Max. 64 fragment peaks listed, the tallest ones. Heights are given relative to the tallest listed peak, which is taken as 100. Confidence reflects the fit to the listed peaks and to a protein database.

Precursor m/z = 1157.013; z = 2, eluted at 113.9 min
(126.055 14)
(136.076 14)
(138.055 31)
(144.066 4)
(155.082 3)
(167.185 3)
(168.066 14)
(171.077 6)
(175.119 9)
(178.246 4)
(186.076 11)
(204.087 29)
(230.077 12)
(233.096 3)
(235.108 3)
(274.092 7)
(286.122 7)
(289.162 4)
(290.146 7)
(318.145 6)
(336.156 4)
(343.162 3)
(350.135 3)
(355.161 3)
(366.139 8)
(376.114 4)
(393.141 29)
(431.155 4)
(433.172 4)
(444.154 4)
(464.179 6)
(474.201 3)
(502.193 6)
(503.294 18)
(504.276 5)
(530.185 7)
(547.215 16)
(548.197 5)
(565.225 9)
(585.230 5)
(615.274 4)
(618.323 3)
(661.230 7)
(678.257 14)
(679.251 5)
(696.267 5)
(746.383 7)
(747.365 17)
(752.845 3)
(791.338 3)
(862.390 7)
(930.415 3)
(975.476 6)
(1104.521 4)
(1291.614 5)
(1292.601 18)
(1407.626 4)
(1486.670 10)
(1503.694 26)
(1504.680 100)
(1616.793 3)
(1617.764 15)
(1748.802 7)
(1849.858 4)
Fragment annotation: y13+ (1504.680), b3+ (393.141), y11+ (1292.601), y4+ (503.294), y6+ (747.365), b5-H2O+ (547.215), y14+ (1617.764), imm Y (136.076), b6-H2O+ (678.257), b2+ (230.077), y13-H2O+ (1486.670), b5+ (565.225), y1+ (175.119), y7+ (862.390), y15+ (1748.802), internal YAT-H2O (318.145), y8+ (975.476), b4+ (464.179), b6+ (696.267), b5-NH3+ (548.197), y9+ (1104.521), internal YAT (336.156), y12+ (1407.626), b3-NH3+ (376.114), y2+ (289.162), y16+ (1849.858), internal TM (233.096), y13++ (752.845), internal YA (235.108), y5+ (618.323), b7-H2O+ (791.338), internal DYA (350.135)
Best hit: NDYATMLPDSTEIDQ[Deamidated]DTINR
Certainty: very likely
Not ruled out: NDYATMLPDSTEIDQDTIN[Deamidated]R - long shot
Positional isomers that this scan does not fully resolve.
Modified residues: deamidation on Q15 | Share of listed intensity explained: 59% | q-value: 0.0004 | Organism: Homo sapiens | Order not fixed by the main ion series: N1-D2, S10-T11, T17-I18

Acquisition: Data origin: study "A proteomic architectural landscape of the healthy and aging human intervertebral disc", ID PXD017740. The analysed material came from Homo sapiens. Proteins were digested with trypsin. Acquired on Orbitrap Fusion Lumos with HCD.